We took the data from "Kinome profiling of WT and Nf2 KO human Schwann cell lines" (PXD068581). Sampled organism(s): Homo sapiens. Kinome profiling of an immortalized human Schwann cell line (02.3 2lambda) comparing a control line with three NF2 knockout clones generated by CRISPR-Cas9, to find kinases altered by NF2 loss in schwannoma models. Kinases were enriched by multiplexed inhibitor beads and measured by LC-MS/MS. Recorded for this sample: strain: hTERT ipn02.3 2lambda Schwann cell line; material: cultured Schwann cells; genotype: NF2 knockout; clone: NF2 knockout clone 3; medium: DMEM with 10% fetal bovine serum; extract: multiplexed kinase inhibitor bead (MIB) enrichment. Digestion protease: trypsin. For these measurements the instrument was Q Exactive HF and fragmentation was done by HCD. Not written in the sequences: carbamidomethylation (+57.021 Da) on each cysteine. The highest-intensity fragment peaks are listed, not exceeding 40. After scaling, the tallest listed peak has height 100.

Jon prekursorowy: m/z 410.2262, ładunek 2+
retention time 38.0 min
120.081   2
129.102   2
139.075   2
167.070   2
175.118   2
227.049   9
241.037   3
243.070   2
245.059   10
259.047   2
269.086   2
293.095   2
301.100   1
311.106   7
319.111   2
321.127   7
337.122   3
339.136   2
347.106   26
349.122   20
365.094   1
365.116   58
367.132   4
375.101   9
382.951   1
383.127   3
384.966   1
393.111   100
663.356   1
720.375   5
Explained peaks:
175.118 → y_1 +R
663.356 → y_5
720.375 → y_6 +G
129.102 → a_2
120.081 → imm. F
Matches: {"VGNNFLR": "90%"}
Elemental formula: C36H58N12O10
Monoisotopic mass: 818.4399 Da
Mass error: -2.5 ppm
Matched intensity: 4%
Backbone bonds with an ion: 3 of 6
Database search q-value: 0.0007
Protein: Integrator complex subunit 7 (INTS7, Q9NVH2)
Protein positions: 74-80
Precursor neutral mass: 818.438 Da